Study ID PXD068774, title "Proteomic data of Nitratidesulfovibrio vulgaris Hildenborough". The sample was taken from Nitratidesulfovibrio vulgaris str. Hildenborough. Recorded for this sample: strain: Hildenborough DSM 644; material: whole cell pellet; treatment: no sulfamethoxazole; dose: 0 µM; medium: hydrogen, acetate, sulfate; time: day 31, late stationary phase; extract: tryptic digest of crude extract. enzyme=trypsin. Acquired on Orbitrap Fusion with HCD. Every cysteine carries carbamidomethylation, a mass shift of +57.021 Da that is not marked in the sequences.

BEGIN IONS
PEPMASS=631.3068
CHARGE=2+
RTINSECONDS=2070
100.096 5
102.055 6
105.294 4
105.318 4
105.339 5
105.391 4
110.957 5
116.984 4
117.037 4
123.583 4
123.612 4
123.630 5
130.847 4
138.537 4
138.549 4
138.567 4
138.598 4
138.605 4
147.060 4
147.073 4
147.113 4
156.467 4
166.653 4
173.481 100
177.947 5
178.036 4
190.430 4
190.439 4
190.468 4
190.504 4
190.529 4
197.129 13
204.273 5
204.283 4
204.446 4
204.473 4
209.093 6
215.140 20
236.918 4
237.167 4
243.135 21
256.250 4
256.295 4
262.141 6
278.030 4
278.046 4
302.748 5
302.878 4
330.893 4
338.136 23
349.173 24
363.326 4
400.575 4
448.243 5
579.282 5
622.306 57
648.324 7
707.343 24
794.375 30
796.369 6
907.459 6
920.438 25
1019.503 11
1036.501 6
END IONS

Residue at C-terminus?
K, lysine.

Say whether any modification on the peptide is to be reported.
No modification to report.

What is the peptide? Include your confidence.
QPELSGAMVSDK (confidence 0.99)

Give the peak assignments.
102.055 (E immonium); 147.113 (y1); 209.093 (b2-NH3); 262.141 (y2); 338.136 (b3-NH3); 349.173 (y3); 448.243 (y4); 579.282 (y5); 622.306 (prec-H2O++); 707.343 (y7); 794.375 (y8); 796.369 (b8-H2O); 907.459 (y9); 1036.501 (y10)

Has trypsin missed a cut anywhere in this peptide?
No, none.

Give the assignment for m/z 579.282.
What appears at m/z 579.282 is y5, namely the last 5 residues (MVSDK), charge 1+.

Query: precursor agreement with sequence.
Error in ppm: -2.3 (calculated m/z 631.3083).